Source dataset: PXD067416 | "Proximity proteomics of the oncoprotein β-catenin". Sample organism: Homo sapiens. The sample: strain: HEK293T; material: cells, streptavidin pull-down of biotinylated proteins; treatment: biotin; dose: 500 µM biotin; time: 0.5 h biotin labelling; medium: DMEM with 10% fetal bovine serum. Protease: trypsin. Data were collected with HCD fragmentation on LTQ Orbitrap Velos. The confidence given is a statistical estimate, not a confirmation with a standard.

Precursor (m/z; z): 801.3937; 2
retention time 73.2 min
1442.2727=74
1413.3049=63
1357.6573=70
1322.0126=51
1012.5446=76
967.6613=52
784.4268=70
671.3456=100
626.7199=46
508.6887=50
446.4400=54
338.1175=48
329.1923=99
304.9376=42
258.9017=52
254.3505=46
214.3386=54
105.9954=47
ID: LMGC[+57.0215]QDILENVPGR
Estimated probability: 0.90
Cleavages seen: 5 of 13 | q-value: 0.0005 | Observed mass: 1600.773 Da
Matched peaks: y3 = 329.19; y6 = 671.35; y7 = 784.43; y9 = 1012.54; y12 = 1357.66